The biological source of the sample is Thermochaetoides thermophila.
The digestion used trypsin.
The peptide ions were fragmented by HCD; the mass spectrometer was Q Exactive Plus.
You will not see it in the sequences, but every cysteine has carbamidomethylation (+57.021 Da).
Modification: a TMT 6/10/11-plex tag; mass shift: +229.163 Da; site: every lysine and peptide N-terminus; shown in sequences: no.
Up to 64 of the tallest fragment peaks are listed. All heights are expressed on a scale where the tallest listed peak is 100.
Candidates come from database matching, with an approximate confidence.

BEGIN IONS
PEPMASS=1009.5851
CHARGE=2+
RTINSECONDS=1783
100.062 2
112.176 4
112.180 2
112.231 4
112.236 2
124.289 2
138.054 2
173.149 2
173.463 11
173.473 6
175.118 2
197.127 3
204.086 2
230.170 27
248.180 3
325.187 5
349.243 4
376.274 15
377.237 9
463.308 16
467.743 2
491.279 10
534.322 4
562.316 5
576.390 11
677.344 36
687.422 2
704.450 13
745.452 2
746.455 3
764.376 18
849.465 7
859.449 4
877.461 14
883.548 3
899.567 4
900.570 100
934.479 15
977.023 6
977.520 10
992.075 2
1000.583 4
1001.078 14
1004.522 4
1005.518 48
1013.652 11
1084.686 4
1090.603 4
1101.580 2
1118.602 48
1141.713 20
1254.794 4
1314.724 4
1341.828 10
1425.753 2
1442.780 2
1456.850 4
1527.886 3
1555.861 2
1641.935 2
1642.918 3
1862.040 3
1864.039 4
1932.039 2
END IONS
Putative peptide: FNADSIGAIPVQLSK
Estimated probability: 99%
Competing matches: none close
Bonds covered: 13 of 14
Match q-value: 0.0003
Precursor neutral mass: 2017.156 Da
Peak annotations: 197.13 -> int(PV), 230.17 -> whole tag, 325.19 -> int(PVQ), 349.24 -> a(1), 376.27 -> y(1), 377.24 -> b(1), 463.31 -> y(2), 491.28 -> b(2), 534.32 -> a(3), 562.32 -> b(3), 576.39 -> y(3), 677.34 -> b(4), 687.42 -> y(4)-NH3, 704.45 -> y(4), 764.38 -> b(5), 849.47 -> a(6), 859.45 -> b(6)-H2O, 877.46 -> b(6), 883.55 -> y(6)-NH3, 900.57 -> y(6), 934.48 -> b(7), 977.52 -> a(8), 1000.58 -> prec-H2O++, 1001.08 -> prec-NH3++, 1005.52 -> b(8), 1013.65 -> y(7), 1084.69 -> y(8), 1090.60 -> a(9), 1101.58 -> b(9)-NH3, 1118.60 -> b(9), 1141.71 -> y(9), 1254.79 -> y(10), 1314.72 -> b(11), 1341.83 -> y(11), 1425.75 -> b(12)-NH3, 1442.78 -> b(12), 1456.85 -> y(12), 1527.89 -> y(13), 1555.86 -> b(13), 1641.94 -> y(14)